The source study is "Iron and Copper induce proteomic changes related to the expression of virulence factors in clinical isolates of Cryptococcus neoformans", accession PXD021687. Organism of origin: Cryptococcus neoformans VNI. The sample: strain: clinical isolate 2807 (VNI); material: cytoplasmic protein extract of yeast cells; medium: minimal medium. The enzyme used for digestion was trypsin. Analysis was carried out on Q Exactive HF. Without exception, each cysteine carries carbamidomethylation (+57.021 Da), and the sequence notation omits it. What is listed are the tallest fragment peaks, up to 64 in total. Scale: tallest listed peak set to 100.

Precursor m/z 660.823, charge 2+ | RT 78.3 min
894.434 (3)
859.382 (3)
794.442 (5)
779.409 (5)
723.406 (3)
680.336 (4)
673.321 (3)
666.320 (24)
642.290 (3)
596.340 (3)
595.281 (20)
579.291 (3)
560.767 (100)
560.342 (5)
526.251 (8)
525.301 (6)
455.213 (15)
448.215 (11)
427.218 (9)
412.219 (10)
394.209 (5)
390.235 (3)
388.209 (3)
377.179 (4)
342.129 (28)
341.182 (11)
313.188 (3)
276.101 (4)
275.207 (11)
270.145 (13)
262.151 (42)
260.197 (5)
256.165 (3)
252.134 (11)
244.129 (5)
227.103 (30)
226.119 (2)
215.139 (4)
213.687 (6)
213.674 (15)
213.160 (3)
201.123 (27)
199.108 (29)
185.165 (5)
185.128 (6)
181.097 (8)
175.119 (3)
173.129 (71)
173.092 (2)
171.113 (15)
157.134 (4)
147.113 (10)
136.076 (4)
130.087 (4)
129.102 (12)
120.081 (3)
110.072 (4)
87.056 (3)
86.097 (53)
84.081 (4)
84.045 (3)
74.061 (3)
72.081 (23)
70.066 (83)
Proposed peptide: SIPEDIAFADSR - 0.99
Modifications: none
Molecular formula: C57H89N15O21
Calculated mass: 1319.6357 Da
Intensity explained: 70%
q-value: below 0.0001
Observed mass: 1319.631 Da
Residues the ladder does not order: S1-I2, P3-E4
Peaks accounted for: y1+ (175.119), y2+ (262.151), y3+ (377.179), y4+ (448.215), y5+ (595.281), y6+ (666.320), y7+ (779.409), y8+ (894.434), y10++ (560.767), b2+ (201.123), b4+ (427.218), a2+ (173.129), internal IA-CO (157.134), internal IA (185.128), internal PE-CO (199.108), internal PE (227.103), internal PED (342.129), internal IPED (455.213), internal PEDIA (526.251), internal PEDIAF (673.321), imm. P (70.066), imm. E-H2O (84.045), imm. L/I (86.097), imm. F (120.081)